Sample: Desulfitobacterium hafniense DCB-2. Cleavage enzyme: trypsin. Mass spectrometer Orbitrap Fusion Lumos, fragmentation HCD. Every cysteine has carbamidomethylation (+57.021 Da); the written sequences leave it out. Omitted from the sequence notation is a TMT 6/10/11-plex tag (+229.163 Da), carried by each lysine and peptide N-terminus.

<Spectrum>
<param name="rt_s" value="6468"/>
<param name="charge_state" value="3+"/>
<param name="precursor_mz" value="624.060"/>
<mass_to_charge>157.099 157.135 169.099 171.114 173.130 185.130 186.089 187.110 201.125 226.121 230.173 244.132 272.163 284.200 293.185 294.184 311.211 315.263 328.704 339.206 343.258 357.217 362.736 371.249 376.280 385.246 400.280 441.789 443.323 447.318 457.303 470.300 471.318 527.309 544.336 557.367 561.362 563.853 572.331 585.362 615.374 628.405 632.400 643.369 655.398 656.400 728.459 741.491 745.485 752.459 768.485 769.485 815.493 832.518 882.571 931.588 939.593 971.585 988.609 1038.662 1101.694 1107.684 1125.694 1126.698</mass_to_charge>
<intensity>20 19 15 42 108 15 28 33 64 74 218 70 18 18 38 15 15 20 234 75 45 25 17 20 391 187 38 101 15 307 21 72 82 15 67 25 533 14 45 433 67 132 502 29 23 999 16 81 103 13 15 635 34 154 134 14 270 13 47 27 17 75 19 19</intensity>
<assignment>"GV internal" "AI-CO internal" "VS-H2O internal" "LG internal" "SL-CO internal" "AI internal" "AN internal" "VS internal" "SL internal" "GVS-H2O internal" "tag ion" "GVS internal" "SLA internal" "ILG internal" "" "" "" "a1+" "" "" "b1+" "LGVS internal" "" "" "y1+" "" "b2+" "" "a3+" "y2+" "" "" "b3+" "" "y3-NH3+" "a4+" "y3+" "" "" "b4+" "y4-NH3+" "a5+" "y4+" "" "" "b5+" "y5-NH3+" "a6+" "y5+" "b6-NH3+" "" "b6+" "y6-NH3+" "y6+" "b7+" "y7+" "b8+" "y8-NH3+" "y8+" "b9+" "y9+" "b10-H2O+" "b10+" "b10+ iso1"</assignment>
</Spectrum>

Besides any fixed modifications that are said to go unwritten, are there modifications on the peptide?
None to report.

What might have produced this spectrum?
* LGANAILGVSLANAK (99%)

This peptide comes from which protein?
Enolase 2 (eno2, Q24MW5), residues 106 to 120.

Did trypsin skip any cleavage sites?
No.

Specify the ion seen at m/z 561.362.
m/z 561.362 is labelled y3+, which refers to the last 3 residues (NAK), charge 1+.

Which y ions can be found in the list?
y1, y2, y3, y4, y5, y6, y7, y8 and y9.